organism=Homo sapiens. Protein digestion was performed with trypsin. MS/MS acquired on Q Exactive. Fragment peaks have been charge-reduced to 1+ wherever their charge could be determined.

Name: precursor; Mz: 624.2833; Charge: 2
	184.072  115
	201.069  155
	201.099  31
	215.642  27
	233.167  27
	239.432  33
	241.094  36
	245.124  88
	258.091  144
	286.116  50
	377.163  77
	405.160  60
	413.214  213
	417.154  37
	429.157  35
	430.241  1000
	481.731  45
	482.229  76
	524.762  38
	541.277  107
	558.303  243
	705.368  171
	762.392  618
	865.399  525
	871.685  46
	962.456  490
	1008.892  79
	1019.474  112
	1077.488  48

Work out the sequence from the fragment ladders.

The precursor ion at m/z 624.2833 carries charge 2+, so its neutral mass is 1246.552 Da.

We read the y series from the C-terminus, starting from water plus a proton (19.018):
y 430.241: +411.223 = residues left unassigned
y 558.303: +128.062 = Q
y 705.368: +147.065 = F
y 762.392: +57.024 = G
y 865.399: +103.007 = C
y 962.456: +97.057 = P
y 1019.474: +57.018 = G
Intact peptide (MH+) less the final y ion: 228.09 = a gap that fits M + P, or N + N (order open)

Together the steps give <228.09>GPCGFQ<411.223>, with each open stretch written as its mass.

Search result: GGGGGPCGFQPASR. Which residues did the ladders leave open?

228.09 = GGGG (calculated 228.086)
411.223 = PASR (calculated 411.223)
Whole peptide: calculated 1246.551 Da, measured 1246.552.

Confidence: confident
Ion assignments: 201.069 is internal PC | 245.124 is y2-NH3+ | 258.091 is internal GPC | 286.116 is b5+ | 405.160 is internal PCGF | 413.214 is y4-NH3+ | 430.241 is y4+ | 481.731 is y9++ | 541.277 is y5-NH3+ | 558.303 is y5+ | 705.368 is y6+ | 762.392 is y7+ | 865.399 is y8+ | 962.456 is y9+ | 1019.474 is y10+